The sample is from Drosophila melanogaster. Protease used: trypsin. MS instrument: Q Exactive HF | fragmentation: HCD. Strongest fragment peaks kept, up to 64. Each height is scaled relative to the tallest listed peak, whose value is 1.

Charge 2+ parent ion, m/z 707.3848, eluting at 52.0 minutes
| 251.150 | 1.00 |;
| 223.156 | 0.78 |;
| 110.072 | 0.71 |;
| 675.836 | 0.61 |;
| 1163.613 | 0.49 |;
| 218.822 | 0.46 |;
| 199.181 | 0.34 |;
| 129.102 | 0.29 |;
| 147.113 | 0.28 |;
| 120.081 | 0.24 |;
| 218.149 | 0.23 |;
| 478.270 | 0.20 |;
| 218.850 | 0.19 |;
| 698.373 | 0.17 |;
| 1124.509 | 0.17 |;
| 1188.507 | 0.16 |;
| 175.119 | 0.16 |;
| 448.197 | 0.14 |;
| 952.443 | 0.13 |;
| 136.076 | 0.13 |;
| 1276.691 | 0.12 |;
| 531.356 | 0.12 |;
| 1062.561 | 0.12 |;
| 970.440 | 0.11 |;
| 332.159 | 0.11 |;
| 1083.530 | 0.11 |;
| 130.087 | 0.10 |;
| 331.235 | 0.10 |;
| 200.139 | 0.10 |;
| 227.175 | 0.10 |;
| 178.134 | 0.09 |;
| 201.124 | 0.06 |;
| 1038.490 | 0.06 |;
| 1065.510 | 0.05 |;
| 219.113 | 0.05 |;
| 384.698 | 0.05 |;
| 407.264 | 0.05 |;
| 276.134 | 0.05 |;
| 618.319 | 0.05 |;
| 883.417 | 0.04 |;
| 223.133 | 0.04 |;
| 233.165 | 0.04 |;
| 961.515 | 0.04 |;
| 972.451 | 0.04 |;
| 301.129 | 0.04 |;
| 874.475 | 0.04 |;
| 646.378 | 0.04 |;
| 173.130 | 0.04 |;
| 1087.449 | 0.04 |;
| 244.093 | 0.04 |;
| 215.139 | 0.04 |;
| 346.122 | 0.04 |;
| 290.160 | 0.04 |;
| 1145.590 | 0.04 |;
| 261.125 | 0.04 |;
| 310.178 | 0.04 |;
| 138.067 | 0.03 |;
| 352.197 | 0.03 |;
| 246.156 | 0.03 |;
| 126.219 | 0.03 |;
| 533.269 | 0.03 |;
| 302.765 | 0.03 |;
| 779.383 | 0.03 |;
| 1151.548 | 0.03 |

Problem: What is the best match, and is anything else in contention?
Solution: HLTTSEVDSLLAK (confident, 99%)

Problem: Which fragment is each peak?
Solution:
- 110.072: imm(H)
- 129.102: y1-H2O
- 130.087: y1-NH3
- 147.113: y1
- 199.181: int(LL-CO)
- 200.139: y2-H2O
- 201.124: y2-NH3
- 215.139: int(LT)
- 218.149: y2
- 223.156: a2
- 227.175: int(LL)
- 251.150: b2
- 331.235: y3
- 352.197: b3
- 384.698: b7^2
- 531.356: y5
- 533.269: b10-H2O^2
- 646.378: y6
- 698.373: parent-H2O^2
- 874.475: y8
- 883.417: b8
- 952.443: b9-H2O
- 961.515: y9
- 970.440: b9
- 1062.561: y10
- 1065.510: b10-H2O
- 1083.530: b10
- 1145.590: y11-H2O
- 1163.613: y11
- 1276.691: y12

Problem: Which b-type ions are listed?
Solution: b2, b3, b7, b8, b9 and b10.

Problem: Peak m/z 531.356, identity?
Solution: The peak at m/z 531.356 is y5: the last 5 residues (SLLAK), charge 1+.

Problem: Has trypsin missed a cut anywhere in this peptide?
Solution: No, none.